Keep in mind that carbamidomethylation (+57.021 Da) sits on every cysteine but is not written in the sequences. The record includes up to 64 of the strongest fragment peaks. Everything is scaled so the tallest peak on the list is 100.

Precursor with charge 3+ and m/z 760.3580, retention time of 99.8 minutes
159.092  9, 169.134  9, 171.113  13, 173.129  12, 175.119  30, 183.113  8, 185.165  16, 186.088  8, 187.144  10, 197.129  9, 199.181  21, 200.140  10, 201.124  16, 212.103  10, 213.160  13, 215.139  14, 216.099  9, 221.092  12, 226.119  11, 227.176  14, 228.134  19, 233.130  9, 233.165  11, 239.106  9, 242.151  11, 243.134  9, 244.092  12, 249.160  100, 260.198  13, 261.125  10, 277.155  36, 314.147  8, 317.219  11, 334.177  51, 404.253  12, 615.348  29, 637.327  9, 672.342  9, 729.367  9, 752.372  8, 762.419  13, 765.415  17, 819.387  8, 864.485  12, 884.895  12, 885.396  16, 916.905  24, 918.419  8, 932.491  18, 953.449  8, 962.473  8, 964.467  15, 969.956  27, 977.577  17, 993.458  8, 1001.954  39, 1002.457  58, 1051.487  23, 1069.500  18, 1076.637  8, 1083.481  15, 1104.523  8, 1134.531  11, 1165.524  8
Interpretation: IYGLGGIQAGEM[+15.9949]CEFPNSGIK + a sodium ion in place of a proton (+21.982 Da) (site open) (confidence 90%)
Neutral mass: 2278.052 Da
Interpreted peaks:
159.092  9 unassigned, 169.134  9 unassigned, 171.113  13 unassigned, 173.129  12 unassigned, 175.119  30 unassigned, 183.113  8 unassigned, 185.165  16 unassigned, 186.088  8 unassigned, 187.144  10 unassigned, 197.129  9 unassigned, 199.181  21 unassigned, 200.140  10 unassigned, 201.124  16 unassigned, 212.103  10 unassigned, 213.160  13 unassigned, 215.139  14 unassigned, 216.099  9 unassigned, 221.092  12 unassigned, 226.119  11 unassigned, 227.176  14 unassigned, 228.134  19 int GLG, 233.130  9 unassigned, 233.165  11 unassigned, 239.106  9 unassigned, 242.151  11 unassigned, 243.134  9 unassigned, 244.092  12 unassigned, 249.160  100 a2, 260.198  13 y2, 261.125  10 unassigned, 277.155  36 b2, 314.147  8 unassigned, 317.219  11 y3, 334.177  51 b3, 404.253  12 y4, 615.348  29 y6, 637.327  9 unassigned, 672.342  9 unassigned, 729.367  9 unassigned, 752.372  8 unassigned, 762.419  13 y7, 765.415  17 unassigned, 819.387  8 unassigned, 864.485  12 unassigned, 884.895  12 unassigned, 885.396  16 unassigned, 916.905  24 y17^2, 918.419  8 unassigned, 932.491  18 unassigned, 953.449  8 unassigned, 962.473  8 unassigned, 964.467  15 unassigned, 969.956  27 y19-CH4SO^2, 977.577  17 unassigned, 993.458  8 unassigned, 1001.954  39 y19^2, 1002.457  58 y19^2 isotope, 1051.487  23 y9, 1069.500  18 unassigned, 1076.637  8 unassigned, 1083.481  15 y20^2, 1104.523  8 unassigned, 1134.531  11 y10-CH4SO, 1165.524  8 unassigned

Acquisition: Digestion of the proteins employed trypsin. Mass spectrometer used: Q Exactive.